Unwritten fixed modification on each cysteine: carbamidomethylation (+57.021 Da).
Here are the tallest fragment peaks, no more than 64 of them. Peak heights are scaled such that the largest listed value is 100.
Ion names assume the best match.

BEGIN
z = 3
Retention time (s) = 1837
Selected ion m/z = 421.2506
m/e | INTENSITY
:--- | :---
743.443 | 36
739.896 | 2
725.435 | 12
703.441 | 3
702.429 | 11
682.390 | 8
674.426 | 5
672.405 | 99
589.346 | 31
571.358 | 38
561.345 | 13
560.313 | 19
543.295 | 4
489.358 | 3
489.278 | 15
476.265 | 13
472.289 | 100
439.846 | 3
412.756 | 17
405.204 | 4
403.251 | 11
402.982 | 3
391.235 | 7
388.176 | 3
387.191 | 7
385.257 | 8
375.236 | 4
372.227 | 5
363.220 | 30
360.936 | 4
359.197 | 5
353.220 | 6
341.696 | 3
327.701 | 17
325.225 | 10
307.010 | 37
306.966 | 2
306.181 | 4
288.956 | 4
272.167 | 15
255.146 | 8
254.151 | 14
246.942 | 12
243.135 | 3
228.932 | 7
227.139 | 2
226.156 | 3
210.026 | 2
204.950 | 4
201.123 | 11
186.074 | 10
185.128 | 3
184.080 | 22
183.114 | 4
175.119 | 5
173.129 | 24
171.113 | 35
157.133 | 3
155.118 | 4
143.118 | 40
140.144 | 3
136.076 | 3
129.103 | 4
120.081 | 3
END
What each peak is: {"120.081": "b2-17(2+)", "136.076": "imm. Y", "175.119": "y1", "375.236": "y3", "476.265": "b4", "489.278": "y4", "543.295": "y5-17", "560.313": "y5", "589.346": "b5", "702.429": "b6"}
Assignment: RVYGLLANTVR
Match probability: 90%
Modified residues: none
Chemical formula: C56H96N18O15
Calculated monoisotopic mass: 1260.7303 Da
Intensity explained: 13%
Bond coverage: 6 of 10
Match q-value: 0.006
Precursor neutral mass: 1260.730 Da

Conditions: For digestion, trypsin was used. Instrument and fragmentation method: LTQ Orbitrap Elite, HCD.